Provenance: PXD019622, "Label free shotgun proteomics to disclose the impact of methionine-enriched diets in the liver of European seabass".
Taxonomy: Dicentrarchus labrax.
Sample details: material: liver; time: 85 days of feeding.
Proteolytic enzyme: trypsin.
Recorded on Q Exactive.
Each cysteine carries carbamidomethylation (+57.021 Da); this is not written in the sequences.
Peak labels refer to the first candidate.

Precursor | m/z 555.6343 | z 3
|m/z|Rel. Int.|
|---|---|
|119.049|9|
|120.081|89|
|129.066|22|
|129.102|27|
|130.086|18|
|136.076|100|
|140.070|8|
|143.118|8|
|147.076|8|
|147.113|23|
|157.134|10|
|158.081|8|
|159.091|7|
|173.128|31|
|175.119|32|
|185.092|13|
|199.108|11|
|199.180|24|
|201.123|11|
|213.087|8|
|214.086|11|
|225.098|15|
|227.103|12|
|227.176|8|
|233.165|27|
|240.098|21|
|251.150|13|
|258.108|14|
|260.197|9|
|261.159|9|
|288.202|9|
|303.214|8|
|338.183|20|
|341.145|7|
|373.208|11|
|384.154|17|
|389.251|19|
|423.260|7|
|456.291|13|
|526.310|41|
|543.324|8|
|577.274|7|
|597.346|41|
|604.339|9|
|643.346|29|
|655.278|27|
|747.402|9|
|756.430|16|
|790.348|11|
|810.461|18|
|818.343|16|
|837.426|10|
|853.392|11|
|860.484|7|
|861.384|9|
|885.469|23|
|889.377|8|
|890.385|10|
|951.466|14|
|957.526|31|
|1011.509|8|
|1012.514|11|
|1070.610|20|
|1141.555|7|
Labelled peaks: F immonium (120.081) | y4 (526.310) | y5 (597.346) | y1 (175.119) | y8 (957.526) | b2-H2O (240.098) | y9 (1070.610) | internal-ISH (338.183) | y3 (389.251) | y7 (810.461) | b2 (258.108) | b8-H2O (951.466) | b7-H2O (837.426) | y10 2+ (604.339) | y2 (288.202) | b5-H2O (577.274)
Proposed sequence: EQISHLFNVAHTLR
Est. probability: 0.99
Next best: none
PTMs: none; Molecular formula: C74H117N23O21; Error: +1.0 ppm; Intensity explained: 35%; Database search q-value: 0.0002; Neutral mass: 1663.881 Da